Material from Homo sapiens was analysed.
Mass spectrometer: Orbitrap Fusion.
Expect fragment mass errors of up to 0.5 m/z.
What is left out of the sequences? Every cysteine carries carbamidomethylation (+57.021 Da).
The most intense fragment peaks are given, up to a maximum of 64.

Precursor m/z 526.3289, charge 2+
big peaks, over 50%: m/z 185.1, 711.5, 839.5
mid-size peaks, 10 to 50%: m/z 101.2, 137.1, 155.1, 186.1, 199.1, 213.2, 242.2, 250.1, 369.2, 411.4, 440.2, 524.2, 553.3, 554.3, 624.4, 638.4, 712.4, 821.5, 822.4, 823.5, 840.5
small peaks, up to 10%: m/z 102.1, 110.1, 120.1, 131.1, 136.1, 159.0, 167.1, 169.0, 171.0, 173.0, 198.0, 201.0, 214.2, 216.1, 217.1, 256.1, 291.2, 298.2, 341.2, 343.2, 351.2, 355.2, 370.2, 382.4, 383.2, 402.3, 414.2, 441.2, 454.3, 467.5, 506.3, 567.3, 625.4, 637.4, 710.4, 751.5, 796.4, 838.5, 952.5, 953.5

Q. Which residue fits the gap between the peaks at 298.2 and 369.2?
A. Gap: 71.0 | Match: alanine (A) | Residue mass: 71.0

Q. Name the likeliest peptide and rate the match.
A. VLQSALAAIR(+10.01), 0.99

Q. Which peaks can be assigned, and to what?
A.
167.1  y1-H2O
185.1  y1 or a2
213.2  b2
298.2  y2
341.2  b3
351.2  y3-H2O
369.2  y3
370.2  y3 iso1
440.2  y4
441.2  y4 iso1
553.3  y5
554.3  y5 iso1
624.4  y6
625.4  y6 iso1
711.5  y7
712.4  y7 iso1
821.5  y8-H2O
822.4  y8-NH3
823.5  y8-NH3 iso1
839.5  y8
840.5  y8 iso1
952.5  y9
953.5  y9 iso1

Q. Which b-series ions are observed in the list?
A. b2 and b3.